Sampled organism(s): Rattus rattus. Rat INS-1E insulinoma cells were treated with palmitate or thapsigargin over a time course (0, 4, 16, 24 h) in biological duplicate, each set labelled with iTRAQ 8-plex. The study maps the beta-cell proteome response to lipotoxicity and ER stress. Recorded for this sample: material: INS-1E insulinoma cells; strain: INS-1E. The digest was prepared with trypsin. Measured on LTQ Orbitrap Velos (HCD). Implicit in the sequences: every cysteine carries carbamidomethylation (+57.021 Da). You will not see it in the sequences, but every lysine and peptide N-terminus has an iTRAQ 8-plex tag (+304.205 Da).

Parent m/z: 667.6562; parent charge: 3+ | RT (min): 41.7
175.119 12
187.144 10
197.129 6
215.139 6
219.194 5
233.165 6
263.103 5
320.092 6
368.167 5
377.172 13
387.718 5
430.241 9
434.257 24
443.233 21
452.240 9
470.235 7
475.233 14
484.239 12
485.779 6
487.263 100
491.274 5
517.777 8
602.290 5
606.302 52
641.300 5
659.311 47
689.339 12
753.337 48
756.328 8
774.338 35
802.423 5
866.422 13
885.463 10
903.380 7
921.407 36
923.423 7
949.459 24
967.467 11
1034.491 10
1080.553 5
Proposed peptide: EGDM(ox)LTLFDGDGPSAR
Posterior probability: 99%
Precursor mass error: +0.2 ppm
Backbone bonds with an ion: 13 of 15
Measured neutral mass: 1999.947 Da
Residues whose order the peaks leave open: P13-A15
Assigned peaks: 175.119 y1+ +R, 430.241 y4+ +PSA, 487.263 y5+ +G, 602.290 y6+ +D, 659.311 y7+ +G, 774.338 y8+ +D, 921.407 y9+ +F, 1034.491 y10+ +L, 434.257 b1+ +E, 491.274 b2+ +G, 606.302 b3+ +D, 753.337 b4+ +M(ox), 866.422 b5+ +L, 967.467 b6+ +T, 1080.553 b7+ +L, 470.235 y5-NH3+, 641.300 y7-H2O+, 756.328 y8-H2O+, 689.339 b4-CH4SO+, 802.423 b5-CH4SO+, 949.459 b6-H2O+, 187.144 int(LT-CO), 197.129 int(LT-H2O), 215.139 int(LT), 263.103 int(FD), 320.092 int(GDM(ox))